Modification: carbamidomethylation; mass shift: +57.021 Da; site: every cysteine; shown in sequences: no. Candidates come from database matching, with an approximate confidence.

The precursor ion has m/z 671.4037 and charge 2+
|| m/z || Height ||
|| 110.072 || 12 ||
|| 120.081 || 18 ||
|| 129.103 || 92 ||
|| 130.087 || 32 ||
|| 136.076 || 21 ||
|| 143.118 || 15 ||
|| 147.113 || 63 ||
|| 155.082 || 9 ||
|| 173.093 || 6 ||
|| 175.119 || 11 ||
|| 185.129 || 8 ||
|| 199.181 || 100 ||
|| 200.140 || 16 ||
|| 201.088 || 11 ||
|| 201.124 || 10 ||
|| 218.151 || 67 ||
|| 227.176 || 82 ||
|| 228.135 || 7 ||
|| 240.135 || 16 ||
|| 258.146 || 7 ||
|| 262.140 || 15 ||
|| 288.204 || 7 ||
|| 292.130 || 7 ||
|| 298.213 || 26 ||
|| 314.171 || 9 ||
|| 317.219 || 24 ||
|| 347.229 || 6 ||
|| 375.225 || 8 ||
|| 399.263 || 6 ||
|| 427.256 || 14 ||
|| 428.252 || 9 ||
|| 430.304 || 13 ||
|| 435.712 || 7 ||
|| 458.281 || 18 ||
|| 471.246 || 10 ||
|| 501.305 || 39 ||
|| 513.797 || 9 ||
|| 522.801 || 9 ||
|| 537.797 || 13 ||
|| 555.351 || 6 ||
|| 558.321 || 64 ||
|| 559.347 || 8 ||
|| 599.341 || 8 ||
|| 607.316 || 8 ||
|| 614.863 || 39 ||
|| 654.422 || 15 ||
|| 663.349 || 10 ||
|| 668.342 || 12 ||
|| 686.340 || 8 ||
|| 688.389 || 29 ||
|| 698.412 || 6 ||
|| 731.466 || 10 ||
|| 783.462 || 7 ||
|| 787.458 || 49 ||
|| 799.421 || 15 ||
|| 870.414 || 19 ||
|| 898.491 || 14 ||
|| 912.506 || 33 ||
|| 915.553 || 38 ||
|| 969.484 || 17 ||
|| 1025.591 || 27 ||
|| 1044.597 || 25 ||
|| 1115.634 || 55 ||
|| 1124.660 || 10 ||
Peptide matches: {"LLAEKVEEIVAK": "99%"}
Mods: none; Molecular formula: C61H108N14O19; Calculated mass: 1340.7915 Da; Precursor mass error: +1.0 ppm; Bonds covered: 11 of 11; Protein: Ubiquitin conjugation factor E4 B (UBE4B, O95155); Precursor neutral mass: 1340.793 Da; Residues whose order the peaks leave open: none
Ions assigned: 129.103: y1-H2O+, 130.087: y1-NH3+, 147.113: y1+, 173.093: int AE-CO, 185.129: int LA, 199.181: a2+, 200.140: y2-H2O+, 201.088: int AE, 201.124: y2-NH3+, 218.151: y2+, 227.176: b2+, 240.135: int EK-H2O, 258.146: int EK, 298.213: b3+, 314.171: int LAE, 317.219: y3+, 399.263: a4+, 427.256: b4+, 428.252: int AEKV, 430.304: y4+, 458.281: y8++, 471.246: int VEEI, 513.797: y9-H2O++, 522.801: y9++, 555.351: b5+, 558.321: y10++, 559.347: y5+, 614.863: y11++, 654.422: b6+, 688.389: y6+, 783.462: b7+, 787.458: y7+, 912.506: b8+, 915.553: y8+, 1025.591: b9+, 1044.597: y9+, 1115.634: y10+, 1124.660: b10+

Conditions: Organism: Homo sapiens. Sample conditions: material: bladder tissue; method: LC-MS/MS, Q Exactive HF. The peptides result from digestion with trypsin. Fragmented using HCD.